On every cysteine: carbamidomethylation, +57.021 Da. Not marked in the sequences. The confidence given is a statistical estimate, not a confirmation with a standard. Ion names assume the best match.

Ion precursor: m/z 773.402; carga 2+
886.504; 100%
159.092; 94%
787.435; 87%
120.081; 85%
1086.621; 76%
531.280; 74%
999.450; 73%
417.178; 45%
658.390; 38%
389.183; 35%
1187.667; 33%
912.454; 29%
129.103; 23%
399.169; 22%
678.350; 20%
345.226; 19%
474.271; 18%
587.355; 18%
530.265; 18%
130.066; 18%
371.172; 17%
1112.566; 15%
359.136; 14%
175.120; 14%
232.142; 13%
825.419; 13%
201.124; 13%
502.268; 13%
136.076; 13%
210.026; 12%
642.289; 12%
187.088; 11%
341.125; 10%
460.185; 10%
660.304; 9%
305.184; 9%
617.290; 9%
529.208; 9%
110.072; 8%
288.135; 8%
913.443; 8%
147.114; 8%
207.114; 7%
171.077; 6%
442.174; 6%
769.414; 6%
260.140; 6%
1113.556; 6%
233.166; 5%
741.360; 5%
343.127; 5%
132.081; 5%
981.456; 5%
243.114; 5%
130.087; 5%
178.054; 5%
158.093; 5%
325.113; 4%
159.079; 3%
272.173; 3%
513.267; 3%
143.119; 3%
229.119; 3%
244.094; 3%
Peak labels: 175.120 is y1 +R | 232.142 is y2 +G | 345.226 is y3 +L | 474.271 is y4 +E | 587.355 is y5 +L | 658.390 is y6 +A | 787.435 is y7 +E | 886.504 is y8 +V | 1086.621 is y10 +SL | 1187.667 is y11 +T | 359.136 is b3 +GDW | 460.185 is b4 +T | 660.304 is b6 +SL | 158.093 is y1-NH3 | 341.125 is b3-H2O | 442.174 is b4-H2O | 529.208 is b5-H2O | 642.289 is b6-H2O | 741.360 is b7-H2O | 201.124 is internal-SL | 229.119 is internal-VE | 260.140 is internal-WT-CO | 288.135 is internal-WT | 159.092 is immonium W
Leading candidate: GDWTSLVEALELGR - secure, 99%
Monoisotopic mass: 1544.7835 Da
Matched intensity: 49%
Cleavages seen: 10 of 13
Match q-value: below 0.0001
Precursor neutral mass: 1544.789 Da
Apparently also in the isolation window: QASFISSFFPEGTK (2+), giving 147.114 is y1 | 305.184 is y3 | 531.280 is y5 | 678.350 is y6 | 825.419 is y7 | 912.454 is y8 | 1112.566 is y10

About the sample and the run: Digestion protease: trypsin. Spectra from Q Exactive.